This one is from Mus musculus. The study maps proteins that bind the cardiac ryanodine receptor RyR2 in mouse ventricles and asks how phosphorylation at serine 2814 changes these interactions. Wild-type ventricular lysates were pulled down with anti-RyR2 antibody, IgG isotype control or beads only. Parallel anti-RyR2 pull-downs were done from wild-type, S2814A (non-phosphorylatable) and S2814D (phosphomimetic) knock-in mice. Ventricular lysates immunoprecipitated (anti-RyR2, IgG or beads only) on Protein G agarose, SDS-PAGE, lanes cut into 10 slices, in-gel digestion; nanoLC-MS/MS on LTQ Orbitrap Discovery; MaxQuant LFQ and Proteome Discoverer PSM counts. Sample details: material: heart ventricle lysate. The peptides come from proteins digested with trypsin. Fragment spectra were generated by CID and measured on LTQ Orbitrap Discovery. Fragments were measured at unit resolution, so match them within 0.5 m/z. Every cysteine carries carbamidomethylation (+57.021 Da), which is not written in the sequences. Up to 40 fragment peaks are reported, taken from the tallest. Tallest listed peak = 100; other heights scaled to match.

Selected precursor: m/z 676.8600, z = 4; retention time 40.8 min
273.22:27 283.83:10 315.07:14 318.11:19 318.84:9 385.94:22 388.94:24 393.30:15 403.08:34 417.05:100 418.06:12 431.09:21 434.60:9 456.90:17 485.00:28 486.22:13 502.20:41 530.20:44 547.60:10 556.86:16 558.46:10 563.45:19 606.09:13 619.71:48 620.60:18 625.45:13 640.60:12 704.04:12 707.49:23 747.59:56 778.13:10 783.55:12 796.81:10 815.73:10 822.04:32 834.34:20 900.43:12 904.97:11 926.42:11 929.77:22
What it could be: no reliable match